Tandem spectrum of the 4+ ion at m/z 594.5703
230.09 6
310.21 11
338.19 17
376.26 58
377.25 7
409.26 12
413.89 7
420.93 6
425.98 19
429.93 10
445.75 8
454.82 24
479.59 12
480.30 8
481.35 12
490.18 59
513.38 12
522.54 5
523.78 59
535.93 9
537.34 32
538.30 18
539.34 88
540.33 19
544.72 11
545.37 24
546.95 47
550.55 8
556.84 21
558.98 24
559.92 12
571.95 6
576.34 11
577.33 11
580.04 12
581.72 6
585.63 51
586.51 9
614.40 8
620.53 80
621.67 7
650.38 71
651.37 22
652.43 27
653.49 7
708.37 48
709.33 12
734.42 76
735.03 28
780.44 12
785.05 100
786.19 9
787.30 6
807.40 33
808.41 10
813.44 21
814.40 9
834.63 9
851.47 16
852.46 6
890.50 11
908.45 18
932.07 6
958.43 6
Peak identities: y10++ = 785.05 | y8++ = 620.53 | y9++ = 734.42 | y9+++ or y6++ = 490.18 | y10+++ = 523.78 | y1 = 376.26 | b4 = 708.37 | y7++ = 546.95 | b5 = 807.40 | y11+++ = 556.84 | y5++ = 425.98 | b6 = 908.45 | y2 = 513.38 | b4 iso1 = 709.33 | b6-H2O = 890.50 | b5 iso1 = 808.41 | y11++ = 834.63 | y3 = 614.40 | y1 iso1 = 377.25 | y8+++ = 413.89 | b13++ = 932.07
Rank 1: [+229.1629]-IYSDVTC[+125.0477]FLEHVTHK[+229.1629] (prob. 99%)
PTMs: a TMT 6/10/11-plex tag on the N-terminus, N-ethylmaleimide on C7 and a TMT 6/10/11-plex tag on K15; Chemical formula: C103[13C]8H169N23[15N]2O30S; Mass error: +5.2 ppm; Explained intensity: 49%; From protein: Alpha-mannosidase 2 (Man2a1, P27046); Residues: 835-849; Protein's organism: Mus musculus; Measured neutral mass: 2374.252 Da; Order not fixed by the main ion series: I1-D4, L9-E10, H11-V12

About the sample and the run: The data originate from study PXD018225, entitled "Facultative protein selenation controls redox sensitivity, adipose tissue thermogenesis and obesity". In terms of species, the sample is from Mus musculus. The digesting enzyme was trypsin. The peptide ions were fragmented by CID; the mass spectrometer was LTQ Orbitrap Velos. Fragment tolerance: 0.5 m/z.